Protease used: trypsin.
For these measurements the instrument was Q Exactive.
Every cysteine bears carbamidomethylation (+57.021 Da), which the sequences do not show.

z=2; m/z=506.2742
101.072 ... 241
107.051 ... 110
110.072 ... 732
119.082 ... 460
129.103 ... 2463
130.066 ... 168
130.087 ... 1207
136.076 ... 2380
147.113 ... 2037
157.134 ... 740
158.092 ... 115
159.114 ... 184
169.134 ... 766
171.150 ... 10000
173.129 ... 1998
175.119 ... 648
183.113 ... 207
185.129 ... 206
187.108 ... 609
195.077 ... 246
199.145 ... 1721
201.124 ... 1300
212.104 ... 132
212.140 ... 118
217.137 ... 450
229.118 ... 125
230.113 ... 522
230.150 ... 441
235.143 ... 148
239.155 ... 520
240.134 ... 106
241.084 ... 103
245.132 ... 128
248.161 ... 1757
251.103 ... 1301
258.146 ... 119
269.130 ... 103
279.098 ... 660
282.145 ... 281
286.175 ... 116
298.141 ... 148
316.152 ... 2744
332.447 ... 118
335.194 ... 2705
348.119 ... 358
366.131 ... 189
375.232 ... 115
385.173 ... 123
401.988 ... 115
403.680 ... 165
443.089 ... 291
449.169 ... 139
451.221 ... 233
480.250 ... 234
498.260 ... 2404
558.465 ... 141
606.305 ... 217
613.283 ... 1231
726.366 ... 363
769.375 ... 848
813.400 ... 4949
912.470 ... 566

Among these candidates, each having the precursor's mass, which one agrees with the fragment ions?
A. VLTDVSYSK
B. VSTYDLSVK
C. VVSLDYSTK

The answer is C, VVSLDYSTK. The number of matched b and y ions is 2 for A, 4 for B and 10 for C.

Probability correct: 99%
Marked peaks: [(147.113, "y1"), (248.161, "y2"), (335.194, "y3"), (498.260, "y4"), (613.283, "y5"), (726.366, "y6"), (813.400, "y7"), (912.470, "y8"), (199.145, "b2"), (286.175, "b3"), (129.103, "y1-H2O"), (130.087, "y1-NH3"), (230.150, "y2-H2O"), (480.250, "y4-H2O"), (298.141, "y5-H2O++"), (171.150, "a2"), (159.114, "int VS-CO"), (173.129, "int SL-CO"), (183.113, "int SL-H2O"), (187.108, "int VS"), (201.124, "int SL"), (229.118, "int LD"), (251.103, "int YS"), (279.098, "int DY"), (316.152, "int SLD"), (348.119, "int DYS-H2O"), (366.131, "int DYS"), (136.076, "immonium Y")]